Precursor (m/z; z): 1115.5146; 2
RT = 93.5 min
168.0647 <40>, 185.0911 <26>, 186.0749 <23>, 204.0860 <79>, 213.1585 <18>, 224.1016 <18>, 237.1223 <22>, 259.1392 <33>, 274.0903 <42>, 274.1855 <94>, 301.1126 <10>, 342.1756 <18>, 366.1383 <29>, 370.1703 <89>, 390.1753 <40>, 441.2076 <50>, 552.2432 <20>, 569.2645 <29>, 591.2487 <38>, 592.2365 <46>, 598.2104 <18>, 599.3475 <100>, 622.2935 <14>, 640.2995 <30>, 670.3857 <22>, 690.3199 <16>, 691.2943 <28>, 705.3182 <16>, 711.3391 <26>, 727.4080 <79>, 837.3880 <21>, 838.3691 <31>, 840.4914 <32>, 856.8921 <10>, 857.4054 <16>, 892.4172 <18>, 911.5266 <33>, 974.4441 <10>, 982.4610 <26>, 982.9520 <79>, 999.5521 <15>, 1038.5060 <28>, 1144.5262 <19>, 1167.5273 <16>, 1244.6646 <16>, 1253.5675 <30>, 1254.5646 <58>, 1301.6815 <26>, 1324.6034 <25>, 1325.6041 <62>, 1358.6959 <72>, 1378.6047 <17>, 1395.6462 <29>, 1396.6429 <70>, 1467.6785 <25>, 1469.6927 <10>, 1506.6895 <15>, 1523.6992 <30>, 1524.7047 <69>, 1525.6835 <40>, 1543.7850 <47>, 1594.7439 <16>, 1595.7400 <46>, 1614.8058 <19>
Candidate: EGEAGGDAGQGGGFEALGAPLDVR, 0.90
Monoisotopic mass: 2229.0298 Da; Explained intensity: 26%; Backbone bonds with an ion: 11 of 23; Species: Homo sapiens; Measured neutral mass: 2229.015 Da
Assignments: 274.1855: y2, 599.3475: y5, 670.3857: y6, 727.4080: y7, 840.4914: y8, 911.5266: y9, 1244.6646: y12, 1301.6815: y13, 1358.6959: y14, 1543.7850: y16, 1614.8058: y17, 598.2104: b7-H2O, 301.1126: int(AGGD)

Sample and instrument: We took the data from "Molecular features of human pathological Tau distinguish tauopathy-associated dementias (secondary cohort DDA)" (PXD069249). The origin of the sample is Homo sapiens. Brain homogenised, sarkosyl-insoluble fraction isolated, FASP digestion with trypsin, C18 desalting; nanoLC (120 min gradient, C18) on Q Exactive, label-free DDA with HCD. The proteins underwent trypsin digestion. Spectra from Q Exactive HF, fragmentation method HCD.